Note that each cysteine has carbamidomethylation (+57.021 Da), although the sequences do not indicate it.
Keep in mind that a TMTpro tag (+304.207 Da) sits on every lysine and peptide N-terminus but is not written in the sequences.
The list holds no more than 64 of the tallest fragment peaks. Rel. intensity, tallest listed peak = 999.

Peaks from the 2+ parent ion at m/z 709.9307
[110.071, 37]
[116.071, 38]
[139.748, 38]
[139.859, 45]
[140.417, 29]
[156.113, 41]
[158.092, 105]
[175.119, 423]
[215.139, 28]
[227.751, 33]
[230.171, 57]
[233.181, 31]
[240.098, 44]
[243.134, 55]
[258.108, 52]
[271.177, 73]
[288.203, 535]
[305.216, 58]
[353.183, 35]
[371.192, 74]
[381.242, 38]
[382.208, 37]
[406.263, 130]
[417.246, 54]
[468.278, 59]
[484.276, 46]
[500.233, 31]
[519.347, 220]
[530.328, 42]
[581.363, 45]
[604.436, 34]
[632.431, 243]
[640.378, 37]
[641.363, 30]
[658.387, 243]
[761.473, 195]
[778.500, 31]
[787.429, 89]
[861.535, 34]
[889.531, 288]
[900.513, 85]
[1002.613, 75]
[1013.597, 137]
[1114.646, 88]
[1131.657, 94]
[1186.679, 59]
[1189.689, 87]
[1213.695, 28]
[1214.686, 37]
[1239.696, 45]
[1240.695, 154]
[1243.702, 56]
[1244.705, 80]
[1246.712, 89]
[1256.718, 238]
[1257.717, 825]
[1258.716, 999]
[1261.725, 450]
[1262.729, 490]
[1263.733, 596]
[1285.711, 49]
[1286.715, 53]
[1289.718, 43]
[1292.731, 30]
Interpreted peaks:
m/z 158.09: y1-NH3
m/z 175.12: y1
m/z 271.18: y2-NH3
m/z 288.20: y2
m/z 305.22: cleaved tag
m/z 353.18: internal IEQ-H2O
m/z 371.19: internal IEQ
m/z 406.26: b1
m/z 417.25: y3
m/z 484.28: internal LIEQ
m/z 500.23: internal EQIE
m/z 519.35: b2
m/z 530.33: y4
m/z 604.44: a3
m/z 632.43: b3
m/z 640.38: y5-H2O
m/z 641.36: y5-NH3
m/z 658.39: y5
m/z 761.47: b4
m/z 787.43: y6
m/z 861.54: a5
m/z 889.53: b5
m/z 900.51: y7
m/z 1002.61: b6
m/z 1013.60: y8
m/z 1131.66: b7
Leading candidate: TLIEQIELR (prob. 0.99)
Elemental formula: C57[13C]7H112N14[15N]2O19
Calculated monoisotopic mass: 1417.8465 Da
Mass error: +0.2 ppm
Bonds covered: 8 of 8
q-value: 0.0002
From protein: Conserved oligomeric Golgi complex subunit 3 (COG3, Q96JB2)
Position in protein: 309-317

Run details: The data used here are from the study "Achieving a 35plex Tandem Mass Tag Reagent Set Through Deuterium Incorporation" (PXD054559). This one is from Homo sapiens. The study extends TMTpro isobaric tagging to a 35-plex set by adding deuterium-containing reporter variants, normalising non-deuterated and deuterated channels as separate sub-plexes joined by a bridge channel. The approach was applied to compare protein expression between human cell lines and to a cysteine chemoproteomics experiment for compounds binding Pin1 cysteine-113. The sample: material: cells. Proteolysis was carried out with trypsin. Dissociation method: HCD.